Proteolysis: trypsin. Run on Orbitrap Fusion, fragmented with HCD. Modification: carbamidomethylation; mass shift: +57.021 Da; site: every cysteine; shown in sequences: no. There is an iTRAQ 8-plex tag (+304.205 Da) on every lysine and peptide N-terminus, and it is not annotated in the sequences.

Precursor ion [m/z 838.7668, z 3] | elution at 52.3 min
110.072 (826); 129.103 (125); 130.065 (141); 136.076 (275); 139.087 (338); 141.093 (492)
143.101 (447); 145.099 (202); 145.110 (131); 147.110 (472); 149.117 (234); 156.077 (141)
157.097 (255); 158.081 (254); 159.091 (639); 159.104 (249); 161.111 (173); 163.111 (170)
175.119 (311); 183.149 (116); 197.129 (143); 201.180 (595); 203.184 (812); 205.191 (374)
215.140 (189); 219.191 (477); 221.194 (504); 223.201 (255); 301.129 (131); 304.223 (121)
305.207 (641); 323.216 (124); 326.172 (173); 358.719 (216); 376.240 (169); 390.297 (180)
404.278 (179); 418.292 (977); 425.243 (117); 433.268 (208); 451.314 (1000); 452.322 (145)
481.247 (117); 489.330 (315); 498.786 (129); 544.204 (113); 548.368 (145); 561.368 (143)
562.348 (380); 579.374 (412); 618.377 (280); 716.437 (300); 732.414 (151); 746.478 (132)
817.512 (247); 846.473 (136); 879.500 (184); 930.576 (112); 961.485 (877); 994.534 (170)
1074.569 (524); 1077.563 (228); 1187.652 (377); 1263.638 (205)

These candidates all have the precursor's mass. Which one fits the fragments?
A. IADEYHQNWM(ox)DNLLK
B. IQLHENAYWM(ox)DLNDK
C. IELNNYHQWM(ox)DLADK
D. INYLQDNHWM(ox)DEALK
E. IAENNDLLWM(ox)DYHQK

Answer: E, IAENNDLLWM(ox)DYHQK.

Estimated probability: 0.99
Assignments:
| m/z | ion |
|---|---|
| 451.314 | y1 |
| 418.292 | b1 |
| 961.485 | b6 |
| 110.072 | imm(H) |
| 159.091 | imm(W) |
| 1074.569 | b7 |
| 579.374 | y2 |
| 562.348 | y2-NH3 |
| 1187.652 | b8 |
| 489.330 | b2 |
| 716.437 | y3 |
| 618.377 | b3 |
| 136.076 | imm(Y) |
| 1077.563 | y6-CH4SO |
| 358.719 | y3++ |
| 1263.638 | y7-CH4SO |
| 879.500 | y4 |
| 390.297 | a1 |
| 994.534 | y5 |
| 732.414 | b4 |
| 561.368 | y2-H2O |
| 846.473 | b5 |
| 301.129 | YH internal |